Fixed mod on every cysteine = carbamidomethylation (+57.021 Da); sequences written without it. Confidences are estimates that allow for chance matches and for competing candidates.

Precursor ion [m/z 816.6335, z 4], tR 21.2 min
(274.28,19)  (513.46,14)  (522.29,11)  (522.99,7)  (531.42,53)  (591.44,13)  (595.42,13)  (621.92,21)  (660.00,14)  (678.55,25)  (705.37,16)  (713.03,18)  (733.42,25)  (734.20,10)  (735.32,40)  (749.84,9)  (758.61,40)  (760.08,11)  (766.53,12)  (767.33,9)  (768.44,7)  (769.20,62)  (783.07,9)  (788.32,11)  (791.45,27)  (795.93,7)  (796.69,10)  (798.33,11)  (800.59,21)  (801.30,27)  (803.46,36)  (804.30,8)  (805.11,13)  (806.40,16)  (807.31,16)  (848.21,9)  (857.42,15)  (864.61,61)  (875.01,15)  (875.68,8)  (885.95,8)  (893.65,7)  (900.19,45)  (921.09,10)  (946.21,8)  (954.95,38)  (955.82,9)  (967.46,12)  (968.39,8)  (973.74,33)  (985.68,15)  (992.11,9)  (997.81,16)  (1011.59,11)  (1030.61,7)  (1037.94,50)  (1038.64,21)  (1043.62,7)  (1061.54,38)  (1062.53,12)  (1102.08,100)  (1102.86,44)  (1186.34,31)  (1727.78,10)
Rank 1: DVMQNHLLQM[Dioxidation]LCLVAM[Oxidation]EKPASTNSDDVR
How sure: 60%
Other possibilities: DVM[Dioxidation]QNHLLQMLCLVAM[Oxidation]EKPASTNSDDVR 25%; anything else 15%
Protein match: Glucose-6-phosphate 1-dehydrogenase (G6PD, P11413); Position in protein: 258-285
Ion assignments, taking the likeliest candidate: y2 274.28, y5 591.44, y6 705.37, y7 806.40, y8 893.65, y10 1061.54, y10 2+ 531.42, y11 2+ 595.42, y12 2+ 660.00, y13 2+ 733.42, y14 2+ 769.20, y16 2+ 875.01, y17 2+ 954.95, y18 2+ 1011.59, b10 2+ 621.92, b11 2+ 678.55, b12 2+ 758.61, b14 1727.78, b14 2+ 864.61, b15 2+ 900.19, b17 2+ 1037.94, b18 2+ 1102.08, b18 3+ 735.32, b20 2+ 1186.34, b20 3+ 791.45, b24 3+ 921.09, b26 3+ 997.81, b27 3+ 1030.61, y7-H2O 788.32, y10-H2O 1043.62, y14-H2O 2+ 760.08, y17-H2O 2+ 946.21, b16 2+ or y25 3+ 973.74, y10 isotope 1062.53

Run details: The sample under study is from Homo sapiens. Sample details: strain: HEK293T; material: Flag-immunopurified G6PD from cells; genotype: G6PD site-specific acetyl-lysine K89; extract: in-gel trypsin digest of G6PD band. The peptides come from proteins digested with trypsin. Run on LTQ Orbitrap, fragmented with CID. Low-resolution MS/MS; allow 0.5 m/z on fragment masses.